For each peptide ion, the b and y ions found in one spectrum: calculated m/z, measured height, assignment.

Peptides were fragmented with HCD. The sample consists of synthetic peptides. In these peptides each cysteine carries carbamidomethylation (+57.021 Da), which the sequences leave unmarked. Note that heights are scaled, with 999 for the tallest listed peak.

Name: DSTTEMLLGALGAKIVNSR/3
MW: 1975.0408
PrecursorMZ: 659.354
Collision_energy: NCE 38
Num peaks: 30
175.119 90 y1
203.066 230 b2
262.151 60 y2
304.114 30 b3
358.724 50 y6^2+
376.194 150 y3
394.243 40 y7^2+
405.162 20 b4
422.754 200 y8^2+
475.262 340 y4
479.296 280 y9^2+
514.814 170 y10^2+
534.204 30 b5
543.325 899 y11^2+
588.346 539 y5
599.867 779 y12^2+
656.409 440 y13^2+
665.245 20 b6
716.441 320 y6
721.929 360 y14^2+
786.451 180 y15^2+
787.478 230 y7
836.974 70 y16^2+
844.500 999 y8
887.498 20 y17^2+
957.584 410 y9
1028.621 180 y10
1085.643 759 y11
1198.727 290 y12
1311.811 50 y13

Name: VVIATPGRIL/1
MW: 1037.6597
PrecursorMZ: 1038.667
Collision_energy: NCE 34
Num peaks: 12
199.144 806 b2
312.228 725 b3
383.265 548 b4
401.287 145 y3
484.313 290 b5
555.361 999 y5
638.387 129 b7
656.409 274 y6
727.446 242 y7
794.488 967 b8
840.530 48 y8
907.572 274 b9

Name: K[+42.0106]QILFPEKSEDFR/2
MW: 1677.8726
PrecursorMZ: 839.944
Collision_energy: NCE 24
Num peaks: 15
175.119 40 y1
299.171 390 b2
322.187 699 y2
412.255 420 b3
525.340 280 b4
577.777 40 y9^2+
653.289 40 y5
672.408 230 b5
690.862 180 y11^2+
781.384 110 y6
1007.479 999 y8
1154.548 559 y9
1267.632 390 y10
1357.700 430 b11
1380.716 200 y11

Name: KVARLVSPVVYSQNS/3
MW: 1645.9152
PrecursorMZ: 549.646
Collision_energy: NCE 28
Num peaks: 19
106.050 70 y1
220.093 210 y2
334.234 20 b6^2+
348.151 20 y3
377.750 50 b7^2+
426.277 80 b8^2+
435.183 30 y4
475.811 480 b9^2+
525.345 999 b10^2+
598.247 20 y5
606.877 460 b11^2+
650.393 240 b12^2+
667.461 50 b6
714.422 180 b13^2+
754.493 70 b7
771.444 40 b14^2+
950.615 130 b9
1049.683 160 b10
1212.746 20 b11